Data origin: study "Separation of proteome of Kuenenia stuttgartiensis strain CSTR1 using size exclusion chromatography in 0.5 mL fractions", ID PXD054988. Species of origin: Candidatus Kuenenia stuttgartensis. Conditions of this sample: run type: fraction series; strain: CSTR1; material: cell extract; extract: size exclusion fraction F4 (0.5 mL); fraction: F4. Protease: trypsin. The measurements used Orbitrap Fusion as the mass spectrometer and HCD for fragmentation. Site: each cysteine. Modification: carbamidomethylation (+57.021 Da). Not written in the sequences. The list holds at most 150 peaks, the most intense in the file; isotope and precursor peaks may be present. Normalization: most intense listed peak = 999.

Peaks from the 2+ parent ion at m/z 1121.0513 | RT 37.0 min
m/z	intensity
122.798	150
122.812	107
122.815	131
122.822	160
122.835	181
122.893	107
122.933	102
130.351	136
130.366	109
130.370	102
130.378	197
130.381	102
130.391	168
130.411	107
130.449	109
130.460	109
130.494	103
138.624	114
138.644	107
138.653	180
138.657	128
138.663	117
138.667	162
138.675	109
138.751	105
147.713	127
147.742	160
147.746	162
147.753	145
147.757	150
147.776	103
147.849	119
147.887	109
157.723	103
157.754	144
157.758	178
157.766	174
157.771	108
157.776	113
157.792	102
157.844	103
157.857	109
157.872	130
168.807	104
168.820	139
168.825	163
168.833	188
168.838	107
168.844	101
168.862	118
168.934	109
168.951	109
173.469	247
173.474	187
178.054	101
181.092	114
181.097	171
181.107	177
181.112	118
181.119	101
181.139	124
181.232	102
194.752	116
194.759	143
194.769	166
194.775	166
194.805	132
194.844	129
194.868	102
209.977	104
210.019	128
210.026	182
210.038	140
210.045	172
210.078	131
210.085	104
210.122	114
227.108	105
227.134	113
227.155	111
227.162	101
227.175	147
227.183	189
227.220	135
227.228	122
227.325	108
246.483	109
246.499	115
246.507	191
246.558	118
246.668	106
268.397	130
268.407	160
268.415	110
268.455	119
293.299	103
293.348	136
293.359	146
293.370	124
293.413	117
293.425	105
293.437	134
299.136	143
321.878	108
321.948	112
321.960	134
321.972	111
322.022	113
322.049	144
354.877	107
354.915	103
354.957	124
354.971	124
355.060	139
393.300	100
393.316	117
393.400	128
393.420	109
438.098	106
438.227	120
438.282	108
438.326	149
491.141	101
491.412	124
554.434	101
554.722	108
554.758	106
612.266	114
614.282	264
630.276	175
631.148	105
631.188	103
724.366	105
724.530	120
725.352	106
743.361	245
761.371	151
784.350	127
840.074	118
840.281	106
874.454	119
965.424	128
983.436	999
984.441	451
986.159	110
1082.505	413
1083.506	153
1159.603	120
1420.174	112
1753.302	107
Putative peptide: ISSTDGSLIWVVPNSLSDSTY
Est. probability: 60%
Peaks accounted for:
630.276 b7-H2O+
743.361 b8-H2O+
761.371 b8+
874.454 b9+
965.424 y9-H2O+
983.436 y9+
984.441 y9+ isotope
1082.505 y10+
1083.506 y10+ isotope
1159.603 b11+